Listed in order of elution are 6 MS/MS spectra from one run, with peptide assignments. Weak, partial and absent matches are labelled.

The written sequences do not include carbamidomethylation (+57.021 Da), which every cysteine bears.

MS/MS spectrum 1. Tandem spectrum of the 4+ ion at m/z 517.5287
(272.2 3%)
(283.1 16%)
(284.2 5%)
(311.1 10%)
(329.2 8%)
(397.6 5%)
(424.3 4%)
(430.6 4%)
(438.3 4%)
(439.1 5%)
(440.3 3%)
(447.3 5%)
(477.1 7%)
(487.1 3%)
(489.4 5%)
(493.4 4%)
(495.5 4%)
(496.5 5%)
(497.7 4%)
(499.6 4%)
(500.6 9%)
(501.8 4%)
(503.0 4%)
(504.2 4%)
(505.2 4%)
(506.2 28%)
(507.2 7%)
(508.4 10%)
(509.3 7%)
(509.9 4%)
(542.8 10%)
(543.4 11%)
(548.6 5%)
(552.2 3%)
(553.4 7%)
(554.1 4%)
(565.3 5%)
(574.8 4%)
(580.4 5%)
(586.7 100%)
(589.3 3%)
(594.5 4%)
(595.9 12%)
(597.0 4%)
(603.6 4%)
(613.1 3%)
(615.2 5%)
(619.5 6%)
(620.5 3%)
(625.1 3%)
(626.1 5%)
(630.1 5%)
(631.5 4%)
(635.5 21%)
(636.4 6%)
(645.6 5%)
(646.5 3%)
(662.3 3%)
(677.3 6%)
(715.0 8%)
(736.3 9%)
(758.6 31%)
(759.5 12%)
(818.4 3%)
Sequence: YFLQPEVLDKYKVDPGR (98%)
Error: +1.0 ppm
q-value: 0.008
Protein match: Neutral cholesterol ester hydrolase 1 (Nceh1, Q8BLF1)
Protein positions: 168-184
Order not shown by the fragments: P5-V7, L8-K12, V13-D14, P15-R17
Peak assignments:
(272.2 3%) "none"
(283.1 16%) "a2"
(284.2 5%) "none"
(311.1 10%) "b2"
(329.2 8%) "y3"
(397.6 5%) "none"
(424.3 4%) "b3"
(430.6 4%) "none"
(438.3 4%) "none"
(439.1 5%) "none"
(440.3 3%) "none"
(447.3 5%) "none"
(477.1 7%) "none"
(487.1 3%) "none"
(489.4 5%) "none"
(493.4 4%) "none"
(495.5 4%) "none"
(496.5 5%) "none"
(497.7 4%) "none"
(499.6 4%) "none"
(500.6 9%) "none"
(501.8 4%) "none"
(503.0 4%) "none"
(504.2 4%) "none"
(505.2 4%) "none"
(506.2 28%) "y13^3+"
(507.2 7%) "none"
(508.4 10%) "none"
(509.3 7%) "none"
(509.9 4%) "none"
(542.8 10%) "none"
(543.4 11%) "y5"
(548.6 5%) "none"
(552.2 3%) "none"
(553.4 7%) "none"
(554.1 4%) "none"
(565.3 5%) "none"
(574.8 4%) "none"
(580.4 5%) "none"
(586.7 100%) "y15^3+"
(589.3 3%) "none"
(594.5 4%) "none"
(595.9 12%) "y10^2+"
(597.0 4%) "none"
(603.6 4%) "none"
(613.1 3%) "none"
(615.2 5%) "none"
(619.5 6%) "none"
(620.5 3%) "none"
(625.1 3%) "none"
(626.1 5%) "none"
(630.1 5%) "none"
(631.5 4%) "none"
(635.5 21%) "y16^3+"
(636.4 6%) "none"
(645.6 5%) "none"
(646.5 3%) "none"
(662.3 3%) "none"
(677.3 6%) "none"
(715.0 8%) "none"
(736.3 9%) "none"
(758.6 31%) "y13^2+"
(759.5 12%) "none"
(818.4 3%) "none"

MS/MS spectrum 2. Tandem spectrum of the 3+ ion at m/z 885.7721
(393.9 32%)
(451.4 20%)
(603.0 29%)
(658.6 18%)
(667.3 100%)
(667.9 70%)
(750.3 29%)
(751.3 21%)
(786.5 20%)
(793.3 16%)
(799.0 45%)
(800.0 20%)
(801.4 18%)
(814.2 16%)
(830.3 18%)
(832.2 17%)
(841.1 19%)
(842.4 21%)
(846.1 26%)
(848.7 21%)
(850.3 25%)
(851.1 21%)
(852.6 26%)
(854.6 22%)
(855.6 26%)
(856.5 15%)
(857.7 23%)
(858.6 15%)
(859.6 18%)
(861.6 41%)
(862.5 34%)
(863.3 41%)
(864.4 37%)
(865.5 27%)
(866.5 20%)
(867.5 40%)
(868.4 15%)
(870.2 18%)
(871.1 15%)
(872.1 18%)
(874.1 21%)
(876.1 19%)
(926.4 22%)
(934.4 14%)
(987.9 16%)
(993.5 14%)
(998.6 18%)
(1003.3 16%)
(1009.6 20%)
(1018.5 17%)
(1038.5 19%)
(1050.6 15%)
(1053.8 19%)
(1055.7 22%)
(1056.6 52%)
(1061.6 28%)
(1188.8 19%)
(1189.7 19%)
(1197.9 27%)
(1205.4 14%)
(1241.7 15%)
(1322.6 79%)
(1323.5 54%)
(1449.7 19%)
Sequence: TCPYVSFRVPDYPGDDGSVLVRR (90%)
Error: +1.3 ppm
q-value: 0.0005
Protein match: Prostaglandin G/H synthase 1 (Ptgs1, P22437)
Protein positions: 576-598
Order not shown by the fragments: T1-C2, P3-V5, S6-D11, Y12-D15, G17-R23
Peak assignments:
(393.9 32%) "y7^2+"
(451.4 20%) "y8^2+"
(603.0 29%) "none"
(658.6 18%) "none"
(667.3 100%) "y12^2+"
(667.9 70%) "none"
(750.3 29%) "none"
(751.3 21%) "none"
(786.5 20%) "y7"
(793.3 16%) "none"
(799.0 45%) "y21^3+"
(800.0 20%) "none"
(801.4 18%) "none"
(814.2 16%) "none"
(830.3 18%) "none"
(832.2 17%) "none"
(841.1 19%) "none"
(842.4 21%) "none"
(846.1 26%) "none"
(848.7 21%) "none"
(850.3 25%) "none"
(851.1 21%) "none"
(852.6 26%) "none"
(854.6 22%) "none"
(855.6 26%) "none"
(856.5 15%) "none"
(857.7 23%) "none"
(858.6 15%) "none"
(859.6 18%) "none"
(861.6 41%) "none"
(862.5 34%) "none"
(863.3 41%) "none"
(864.4 37%) "none"
(865.5 27%) "none"
(866.5 20%) "none"
(867.5 40%) "none"
(868.4 15%) "none"
(870.2 18%) "none"
(871.1 15%) "none"
(872.1 18%) "none"
(874.1 21%) "none"
(876.1 19%) "none"
(926.4 22%) "none"
(934.4 14%) "none"
(987.9 16%) "none"
(993.5 14%) "b8-H2O"
(998.6 18%) "y9-H2O or b18-H2O^2+"
(1003.3 16%) "none"
(1009.6 20%) "none"
(1018.5 17%) "y18^2+"
(1038.5 19%) "none"
(1050.6 15%) "none"
(1053.8 19%) "none"
(1055.7 22%) "none"
(1056.6 52%) "y10-NH3 or b19^2+"
(1061.6 28%) "none"
(1188.8 19%) "none"
(1189.7 19%) "none"
(1197.9 27%) "y21^2+"
(1205.4 14%) "none"
(1241.7 15%) "none"
(1322.6 79%) "b11"
(1323.5 54%) "b11 13C"
(1449.7 19%) "none"

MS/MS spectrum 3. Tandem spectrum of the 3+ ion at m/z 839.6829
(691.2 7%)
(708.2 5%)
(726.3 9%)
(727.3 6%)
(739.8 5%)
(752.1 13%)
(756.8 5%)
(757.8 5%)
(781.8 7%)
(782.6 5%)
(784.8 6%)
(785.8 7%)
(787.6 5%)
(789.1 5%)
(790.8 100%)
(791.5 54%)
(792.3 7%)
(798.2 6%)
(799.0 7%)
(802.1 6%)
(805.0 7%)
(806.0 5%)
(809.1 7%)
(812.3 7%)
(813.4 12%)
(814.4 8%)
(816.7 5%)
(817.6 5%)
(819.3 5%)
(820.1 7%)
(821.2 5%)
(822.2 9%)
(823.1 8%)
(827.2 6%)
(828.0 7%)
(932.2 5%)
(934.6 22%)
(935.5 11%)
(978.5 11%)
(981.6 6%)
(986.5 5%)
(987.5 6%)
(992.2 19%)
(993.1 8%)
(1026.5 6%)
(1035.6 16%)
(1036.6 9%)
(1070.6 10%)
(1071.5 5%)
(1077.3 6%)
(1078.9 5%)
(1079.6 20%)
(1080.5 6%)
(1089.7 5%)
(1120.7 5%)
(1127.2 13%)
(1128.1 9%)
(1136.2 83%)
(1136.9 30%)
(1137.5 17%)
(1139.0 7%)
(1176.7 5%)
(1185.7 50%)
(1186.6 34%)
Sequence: LPGMEYVDGDFQCHAFDSSNVE (90%)
Error: +0.3 ppm
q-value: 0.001
Protein match: Insulin-like growth factor-binding protein 5 (Igfbp5, Q07079)
Protein positions: 250-271
Order not shown by the fragments: L1-F16, S19-N20
Peak assignments:
(691.2 7%) "none"
(708.2 5%) "none"
(726.3 9%) "none"
(727.3 6%) "none"
(739.8 5%) "none"
(752.1 13%) "none"
(756.8 5%) "none"
(757.8 5%) "none"
(781.8 7%) "none"
(782.6 5%) "none"
(784.8 6%) "none"
(785.8 7%) "none"
(787.6 5%) "none"
(789.1 5%) "none"
(790.8 100%) "none"
(791.5 54%) "none"
(792.3 7%) "none"
(798.2 6%) "none"
(799.0 7%) "none"
(802.1 6%) "none"
(805.0 7%) "none"
(806.0 5%) "none"
(809.1 7%) "none"
(812.3 7%) "none"
(813.4 12%) "none"
(814.4 8%) "none"
(816.7 5%) "none"
(817.6 5%) "none"
(819.3 5%) "none"
(820.1 7%) "none"
(821.2 5%) "none"
(822.2 9%) "none"
(823.1 8%) "none"
(827.2 6%) "none"
(828.0 7%) "none"
(932.2 5%) "none"
(934.6 22%) "b16^2+"
(935.5 11%) "none"
(978.5 11%) "none"
(981.6 6%) "none"
(986.5 5%) "none"
(987.5 6%) "none"
(992.2 19%) "b17^2+"
(993.1 8%) "none"
(1026.5 6%) "none"
(1035.6 16%) "b18^2+"
(1036.6 9%) "none"
(1070.6 10%) "none"
(1071.5 5%) "none"
(1077.3 6%) "none"
(1078.9 5%) "none"
(1079.6 20%) "none"
(1080.5 6%) "none"
(1089.7 5%) "none"
(1120.7 5%) "none"
(1127.2 13%) "b20-H2O^2+"
(1128.1 9%) "none"
(1136.2 83%) "b20^2+"
(1136.9 30%) "none"
(1137.5 17%) "none"
(1139.0 7%) "none"
(1176.7 5%) "none"
(1185.7 50%) "b21^2+"
(1186.6 34%) "none"

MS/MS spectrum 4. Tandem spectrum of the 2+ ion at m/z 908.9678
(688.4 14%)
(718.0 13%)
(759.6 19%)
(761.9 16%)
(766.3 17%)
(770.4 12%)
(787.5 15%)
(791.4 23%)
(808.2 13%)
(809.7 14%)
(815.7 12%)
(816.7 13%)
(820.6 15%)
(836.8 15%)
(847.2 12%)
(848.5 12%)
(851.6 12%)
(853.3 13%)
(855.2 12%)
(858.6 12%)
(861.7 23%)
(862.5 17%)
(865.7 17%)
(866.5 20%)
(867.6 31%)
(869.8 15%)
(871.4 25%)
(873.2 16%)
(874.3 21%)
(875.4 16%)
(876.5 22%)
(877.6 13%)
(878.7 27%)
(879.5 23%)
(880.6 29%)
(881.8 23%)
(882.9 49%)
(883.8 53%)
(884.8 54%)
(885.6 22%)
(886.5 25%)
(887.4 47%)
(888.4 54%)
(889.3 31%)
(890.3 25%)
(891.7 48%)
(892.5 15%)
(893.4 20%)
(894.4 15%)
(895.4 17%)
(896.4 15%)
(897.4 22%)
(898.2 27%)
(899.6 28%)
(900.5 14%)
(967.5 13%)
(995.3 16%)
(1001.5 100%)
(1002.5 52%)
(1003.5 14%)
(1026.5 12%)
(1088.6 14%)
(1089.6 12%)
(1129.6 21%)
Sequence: LWGEAMKPLPMMSGLR (90%)
Error: +0.7 ppm
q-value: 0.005
Protein match: Potassium voltage-gated channel subfamily E member 4 (Kcne4, Q9WTW3)
Protein positions: 79-94
Order not shown by the fragments: L1-M6, P8-L9, P10-R16
Peak assignments:
(688.4 14%) "b6"
(718.0 13%) "none"
(759.6 19%) "none"
(761.9 16%) "none"
(766.3 17%) "none"
(770.4 12%) "none"
(787.5 15%) "none"
(791.4 23%) "y7"
(808.2 13%) "none"
(809.7 14%) "none"
(815.7 12%) "none"
(816.7 13%) "none"
(820.6 15%) "none"
(836.8 15%) "none"
(847.2 12%) "none"
(848.5 12%) "none"
(851.6 12%) "none"
(853.3 13%) "none"
(855.2 12%) "none"
(858.6 12%) "none"
(861.7 23%) "none"
(862.5 17%) "none"
(865.7 17%) "none"
(866.5 20%) "none"
(867.6 31%) "none"
(869.8 15%) "none"
(871.4 25%) "none"
(873.2 16%) "none"
(874.3 21%) "none"
(875.4 16%) "none"
(876.5 22%) "none"
(877.6 13%) "none"
(878.7 27%) "none"
(879.5 23%) "none"
(880.6 29%) "none"
(881.8 23%) "none"
(882.9 49%) "none"
(883.8 53%) "none"
(884.8 54%) "none"
(885.6 22%) "none"
(886.5 25%) "none"
(887.4 47%) "none"
(888.4 54%) "none"
(889.3 31%) "none"
(890.3 25%) "none"
(891.7 48%) "none"
(892.5 15%) "none"
(893.4 20%) "none"
(894.4 15%) "none"
(895.4 17%) "b8-H2O"
(896.4 15%) "none"
(897.4 22%) "none"
(898.2 27%) "none"
(899.6 28%) "none"
(900.5 14%) "none"
(967.5 13%) "none"
(995.3 16%) "none"
(1001.5 100%) "y9"
(1002.5 52%) "y9 13C"
(1003.5 14%) "none"
(1026.5 12%) "b9"
(1088.6 14%) "none"
(1089.6 12%) "none"
(1129.6 21%) "y10"

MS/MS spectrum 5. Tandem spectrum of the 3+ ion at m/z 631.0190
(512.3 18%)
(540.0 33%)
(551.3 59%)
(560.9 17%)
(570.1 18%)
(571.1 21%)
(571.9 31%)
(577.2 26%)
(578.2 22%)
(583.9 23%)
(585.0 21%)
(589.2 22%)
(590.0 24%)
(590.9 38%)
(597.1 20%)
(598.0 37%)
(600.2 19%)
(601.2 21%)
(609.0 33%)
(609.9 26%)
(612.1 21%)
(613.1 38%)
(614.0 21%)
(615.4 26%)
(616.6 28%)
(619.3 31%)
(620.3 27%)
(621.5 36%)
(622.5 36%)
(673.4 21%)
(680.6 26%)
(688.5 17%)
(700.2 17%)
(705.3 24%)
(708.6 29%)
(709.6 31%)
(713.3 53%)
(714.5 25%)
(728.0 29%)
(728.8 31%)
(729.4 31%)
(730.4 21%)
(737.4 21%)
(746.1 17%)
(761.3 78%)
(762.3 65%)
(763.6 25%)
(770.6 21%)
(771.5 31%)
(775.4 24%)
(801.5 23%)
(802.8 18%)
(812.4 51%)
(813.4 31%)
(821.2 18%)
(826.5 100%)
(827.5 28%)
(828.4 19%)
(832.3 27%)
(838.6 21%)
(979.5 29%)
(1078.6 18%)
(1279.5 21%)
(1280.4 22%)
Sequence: SLSLPALRPSGAGPPVSER (45%)
Peak assignments:
(512.3 18%) "b10^2+"
(540.0 33%) "none"
(551.3 59%) "b6-H2O"
(560.9 17%) "none"
(570.1 18%) "none"
(571.1 21%) "none"
(571.9 31%) "none"
(577.2 26%) "none"
(578.2 22%) "none"
(583.9 23%) "none"
(585.0 21%) "none"
(589.2 22%) "none"
(590.0 24%) "none"
(590.9 38%) "none"
(597.1 20%) "none"
(598.0 37%) "none"
(600.2 19%) "none"
(601.2 21%) "none"
(609.0 33%) "none"
(609.9 26%) "none"
(612.1 21%) "none"
(613.1 38%) "none"
(614.0 21%) "none"
(615.4 26%) "none"
(616.6 28%) "none"
(619.3 31%) "none"
(620.3 27%) "none"
(621.5 36%) "none"
(622.5 36%) "none"
(673.4 21%) "none"
(680.6 26%) "none"
(688.5 17%) "none"
(700.2 17%) "none"
(705.3 24%) "none"
(708.6 29%) "none"
(709.6 31%) "none"
(713.3 53%) "none"
(714.5 25%) "none"
(728.0 29%) "none"
(728.8 31%) "none"
(729.4 31%) "none"
(730.4 21%) "none"
(737.4 21%) "none"
(746.1 17%) "y15^2+"
(761.3 78%) "none"
(762.3 65%) "none"
(763.6 25%) "none"
(770.6 21%) "none"
(771.5 31%) "none"
(775.4 24%) "none"
(801.5 23%) "none"
(802.8 18%) "none"
(812.4 51%) "y8"
(813.4 31%) "y8 13C"
(821.2 18%) "none"
(826.5 100%) "none"
(827.5 28%) "none"
(828.4 19%) "none"
(832.3 27%) "none"
(838.6 21%) "b8"
(979.5 29%) "none"
(1078.6 18%) "none"
(1279.5 21%) "none"
(1280.4 22%) "none"

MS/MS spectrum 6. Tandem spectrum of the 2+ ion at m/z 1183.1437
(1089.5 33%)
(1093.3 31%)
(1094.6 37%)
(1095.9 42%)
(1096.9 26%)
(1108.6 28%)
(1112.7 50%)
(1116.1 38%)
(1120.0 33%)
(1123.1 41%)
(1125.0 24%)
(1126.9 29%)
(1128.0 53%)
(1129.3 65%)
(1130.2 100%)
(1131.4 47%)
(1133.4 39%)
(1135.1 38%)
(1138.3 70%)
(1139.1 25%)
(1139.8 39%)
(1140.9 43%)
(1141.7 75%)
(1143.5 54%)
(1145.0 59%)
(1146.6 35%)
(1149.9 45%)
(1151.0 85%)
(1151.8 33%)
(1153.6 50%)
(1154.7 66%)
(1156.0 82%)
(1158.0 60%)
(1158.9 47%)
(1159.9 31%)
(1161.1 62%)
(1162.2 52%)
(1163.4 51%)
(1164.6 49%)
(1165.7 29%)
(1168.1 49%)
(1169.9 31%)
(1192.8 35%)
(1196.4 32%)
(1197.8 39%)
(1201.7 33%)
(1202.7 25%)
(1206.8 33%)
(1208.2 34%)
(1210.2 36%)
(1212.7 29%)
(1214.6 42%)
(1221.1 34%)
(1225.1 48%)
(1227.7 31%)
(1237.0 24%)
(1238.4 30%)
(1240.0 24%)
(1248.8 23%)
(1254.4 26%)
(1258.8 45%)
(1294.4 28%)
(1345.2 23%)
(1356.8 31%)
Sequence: LSDPVDLGVISDWLLLQTPQR (60%)
Peak assignments:
(1089.5 33%) "none"
(1093.3 31%) "none"
(1094.6 37%) "none"
(1095.9 42%) "none"
(1096.9 26%) "none"
(1108.6 28%) "none"
(1112.7 50%) "none"
(1116.1 38%) "none"
(1120.0 33%) "none"
(1123.1 41%) "none"
(1125.0 24%) "none"
(1126.9 29%) "y20^2+"
(1128.0 53%) "none"
(1129.3 65%) "none"
(1130.2 100%) "none"
(1131.4 47%) "none"
(1133.4 39%) "none"
(1135.1 38%) "none"
(1138.3 70%) "none"
(1139.1 25%) "none"
(1139.8 39%) "none"
(1140.9 43%) "none"
(1141.7 75%) "none"
(1143.5 54%) "none"
(1145.0 59%) "none"
(1146.6 35%) "none"
(1149.9 45%) "none"
(1151.0 85%) "none"
(1151.8 33%) "none"
(1153.6 50%) "none"
(1154.7 66%) "y9"
(1156.0 82%) "none"
(1158.0 60%) "none"
(1158.9 47%) "none"
(1159.9 31%) "none"
(1161.1 62%) "none"
(1162.2 52%) "none"
(1163.4 51%) "none"
(1164.6 49%) "none"
(1165.7 29%) "none"
(1168.1 49%) "none"
(1169.9 31%) "none"
(1192.8 35%) "none"
(1196.4 32%) "none"
(1197.8 39%) "none"
(1201.7 33%) "none"
(1202.7 25%) "none"
(1206.8 33%) "none"
(1208.2 34%) "none"
(1210.2 36%) "none"
(1212.7 29%) "none"
(1214.6 42%) "none"
(1221.1 34%) "none"
(1225.1 48%) "none"
(1227.7 31%) "none"
(1237.0 24%) "none"
(1238.4 30%) "none"
(1240.0 24%) "none"
(1248.8 23%) "none"
(1254.4 26%) "none"
(1258.8 45%) "none"
(1294.4 28%) "none"
(1345.2 23%) "none"
(1356.8 31%) "y11"

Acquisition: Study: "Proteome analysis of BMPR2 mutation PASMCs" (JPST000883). The biological source of the sample is Mus musculus. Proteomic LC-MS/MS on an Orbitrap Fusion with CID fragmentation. Proteins were proteolysed with trypsin. Note that the instrument was Orbitrap Fusion ETD. The fragment scans are low resolution (about ±0.5 m/z).